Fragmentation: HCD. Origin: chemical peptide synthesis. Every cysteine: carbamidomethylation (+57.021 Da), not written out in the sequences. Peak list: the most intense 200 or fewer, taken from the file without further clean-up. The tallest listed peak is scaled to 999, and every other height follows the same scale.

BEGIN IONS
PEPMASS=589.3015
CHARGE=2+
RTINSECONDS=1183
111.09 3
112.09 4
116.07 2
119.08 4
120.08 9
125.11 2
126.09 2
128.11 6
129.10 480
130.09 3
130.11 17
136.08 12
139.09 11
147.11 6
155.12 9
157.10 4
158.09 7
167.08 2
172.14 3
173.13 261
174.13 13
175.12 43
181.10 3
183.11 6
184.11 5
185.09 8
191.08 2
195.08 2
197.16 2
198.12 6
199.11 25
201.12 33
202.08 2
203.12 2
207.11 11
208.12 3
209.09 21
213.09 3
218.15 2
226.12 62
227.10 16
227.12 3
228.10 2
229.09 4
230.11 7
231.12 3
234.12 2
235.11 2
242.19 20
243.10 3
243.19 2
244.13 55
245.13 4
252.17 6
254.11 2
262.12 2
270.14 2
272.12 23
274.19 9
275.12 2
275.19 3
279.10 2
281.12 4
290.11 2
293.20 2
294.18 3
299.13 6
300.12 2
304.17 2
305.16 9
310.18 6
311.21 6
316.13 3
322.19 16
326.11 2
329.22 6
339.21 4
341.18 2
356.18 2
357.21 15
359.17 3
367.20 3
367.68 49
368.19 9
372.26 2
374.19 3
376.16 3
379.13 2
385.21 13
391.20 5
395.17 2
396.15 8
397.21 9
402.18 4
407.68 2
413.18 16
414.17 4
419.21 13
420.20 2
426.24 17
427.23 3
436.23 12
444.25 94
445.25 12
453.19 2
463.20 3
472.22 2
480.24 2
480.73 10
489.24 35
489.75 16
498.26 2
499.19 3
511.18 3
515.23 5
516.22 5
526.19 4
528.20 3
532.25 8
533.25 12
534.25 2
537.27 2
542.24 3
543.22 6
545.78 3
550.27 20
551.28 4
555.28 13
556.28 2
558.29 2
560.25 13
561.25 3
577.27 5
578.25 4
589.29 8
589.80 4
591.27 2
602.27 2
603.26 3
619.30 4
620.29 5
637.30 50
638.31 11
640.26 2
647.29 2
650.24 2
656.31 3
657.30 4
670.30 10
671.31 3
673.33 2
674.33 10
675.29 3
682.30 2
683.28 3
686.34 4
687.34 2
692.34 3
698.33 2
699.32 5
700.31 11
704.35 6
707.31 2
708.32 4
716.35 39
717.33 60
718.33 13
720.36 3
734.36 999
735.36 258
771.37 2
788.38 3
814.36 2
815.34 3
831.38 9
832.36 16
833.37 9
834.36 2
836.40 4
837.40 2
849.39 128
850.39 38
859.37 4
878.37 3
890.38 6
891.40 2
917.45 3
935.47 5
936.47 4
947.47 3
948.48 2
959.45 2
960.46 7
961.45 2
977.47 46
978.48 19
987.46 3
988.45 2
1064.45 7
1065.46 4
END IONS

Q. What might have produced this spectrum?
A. SLKDPSNNFR
Posterior probability: 99%

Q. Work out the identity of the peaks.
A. imm(R-NH3) = 112.09, imm(F) = 120.08, internal-PS-CO = 157.10, y1-NH3 = 158.09, internal-PS-H2O = 167.08, a2 = 173.13, a2 13C = 174.13, y1 = 175.12, b2-H2O = 183.11, internal-PS = 185.09, b2 = 201.12, internal-SN = 202.08, internal-DP = 213.09, internal-NN = 229.09, internal-NF-CO = 234.12, internal-LK = 242.19, internal-LK 13C = 243.19, internal-KD = 244.13, internal-KD 13C = 245.13, internal-NF = 262.12, internal-PSN-H2O = 281.12, internal-PSN = 299.13, internal-DPS = 300.12, y2-NH3 = 305.16, b3-H2O = 311.21, internal-SNN = 316.13, y2 = 322.19, b3 = 329.22, internal-KDP = 341.18, internal-LKD = 357.21, y6-NH3++ = 359.17, y6++ = 367.68, internal-NNF = 376.16, internal-PSNN = 413.18, y3-NH3 = 419.21, b8-NH3++ = 420.20, b4-H2O = 426.24, y3 = 436.23, b4 = 444.25, b4 13C = 445.25, internal-SNNF = 463.20, y8-H2O++ = 480.24, y8-NH3++ = 480.73, y8++ = 489.24, y8++ 13C = 489.75, y4-NH3 = 533.25, y4-NH3 13C = 534.25, y9-NH3++ = 537.27, y9++ = 545.78, y4 = 550.27, y4 13C = 551.28, internal-PSNNF = 560.25, internal-PSNNF 13C = 561.25, y5-H2O = 619.30, y5 = 637.30, y5 13C = 638.31, y6-H2O = 716.35, y6-NH3 = 717.33, y6-NH3 13C = 718.33, y6 = 734.36, y6 13C = 735.36, y7-H2O = 831.38, y7-NH3 = 832.36, y7-NH3 13C = 833.37, y7 = 849.39, y7 13C = 850.39, y8-NH3 = 960.46, y8 = 977.47, y8 13C = 978.48

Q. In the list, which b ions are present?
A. b2, b3 and b4.

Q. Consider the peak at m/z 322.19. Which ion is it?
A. For m/z 322.19, the assignment is y2: the last 2 residues (FR), charge 1+.

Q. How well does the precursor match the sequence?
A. The computed m/z is 589.3016; the error is therefore -0.2 ppm.